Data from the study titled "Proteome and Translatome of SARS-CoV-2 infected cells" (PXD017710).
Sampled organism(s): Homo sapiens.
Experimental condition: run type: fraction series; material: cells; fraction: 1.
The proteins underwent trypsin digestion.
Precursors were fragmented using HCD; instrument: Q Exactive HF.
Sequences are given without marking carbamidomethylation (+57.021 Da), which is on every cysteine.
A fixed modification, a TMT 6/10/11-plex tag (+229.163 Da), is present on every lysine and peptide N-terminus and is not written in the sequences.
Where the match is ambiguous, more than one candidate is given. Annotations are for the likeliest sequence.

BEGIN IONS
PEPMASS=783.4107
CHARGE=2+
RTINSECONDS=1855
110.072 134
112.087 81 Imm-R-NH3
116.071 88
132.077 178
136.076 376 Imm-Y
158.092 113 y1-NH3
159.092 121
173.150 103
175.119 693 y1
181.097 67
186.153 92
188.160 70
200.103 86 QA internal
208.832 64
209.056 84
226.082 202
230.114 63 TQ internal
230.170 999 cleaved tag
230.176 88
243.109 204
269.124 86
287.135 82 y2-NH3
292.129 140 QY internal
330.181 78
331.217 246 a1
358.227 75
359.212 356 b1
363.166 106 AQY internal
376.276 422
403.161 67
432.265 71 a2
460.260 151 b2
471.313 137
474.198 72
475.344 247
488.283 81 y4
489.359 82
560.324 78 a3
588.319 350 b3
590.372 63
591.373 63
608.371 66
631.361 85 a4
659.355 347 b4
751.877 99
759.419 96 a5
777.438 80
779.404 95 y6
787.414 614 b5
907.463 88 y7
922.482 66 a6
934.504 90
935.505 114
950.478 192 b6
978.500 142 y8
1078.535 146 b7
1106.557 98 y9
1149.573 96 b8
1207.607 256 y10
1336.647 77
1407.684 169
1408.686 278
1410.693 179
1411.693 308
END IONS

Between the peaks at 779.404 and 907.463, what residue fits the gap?
The residue mass of glutamine (Q) is 128.059, which matches the gap of 128.059.

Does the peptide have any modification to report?
No, there is none to report.

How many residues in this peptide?
Peptide length = 11 residues.

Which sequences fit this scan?
ETQAQYQALER
How sure: high
Also possible: none

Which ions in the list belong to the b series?
b1, b2, b3, b4, b5, b6, b7 and b8.